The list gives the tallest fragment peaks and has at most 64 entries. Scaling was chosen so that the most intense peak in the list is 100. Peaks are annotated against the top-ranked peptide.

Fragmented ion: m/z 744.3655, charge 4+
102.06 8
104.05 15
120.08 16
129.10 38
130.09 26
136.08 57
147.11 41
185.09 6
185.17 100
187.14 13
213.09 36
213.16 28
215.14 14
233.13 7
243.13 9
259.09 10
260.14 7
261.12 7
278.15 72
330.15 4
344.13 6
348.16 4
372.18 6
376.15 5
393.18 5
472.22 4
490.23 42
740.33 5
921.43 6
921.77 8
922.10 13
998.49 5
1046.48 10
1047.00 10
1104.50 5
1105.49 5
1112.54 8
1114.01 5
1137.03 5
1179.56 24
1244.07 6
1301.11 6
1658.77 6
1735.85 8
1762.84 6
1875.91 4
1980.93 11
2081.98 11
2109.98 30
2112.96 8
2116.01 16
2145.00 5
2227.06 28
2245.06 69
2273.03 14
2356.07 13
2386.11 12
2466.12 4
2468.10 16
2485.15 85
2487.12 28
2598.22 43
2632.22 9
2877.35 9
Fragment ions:
ion	m/z
Imm-E	102.06
Imm-M	104.05
Imm-F	120.08
y1-H2O	129.10
y1-NH3	130.09
Imm-Y	136.08
y1	147.11
internal PD-CO	185.09
a2	185.17
internal PD	213.09
b2	213.16
internal LE-CO	215.14
internal LE	243.13
internal EE	259.09
y2-H2O	260.14
y2-NH3	261.12
y2	278.15
internal PYS-H2O	330.15
internal PDM	344.13
internal PYS	348.16
internal LEE	372.18
y3-NH3	376.15
y3	393.18
y4-H2O	472.22
y4	490.23
y6	740.33
y22 3+	921.43
y18-NH3 2+	1114.01
Leading candidate: VLEEIFRDANEYERPLPYSYPDMK
Estimated confidence: probable
Modifications: none
Calculated mass: 2973.4219 Da
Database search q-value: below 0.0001
Observed mass: 2973.433 Da
Order not shown by the fragments: V1-L2, E3-Y18, S19-Y20

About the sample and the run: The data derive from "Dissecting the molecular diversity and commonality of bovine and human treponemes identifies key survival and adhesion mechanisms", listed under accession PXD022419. enzyme=trypsin. Measurements were performed with Q Exactive as the instrument.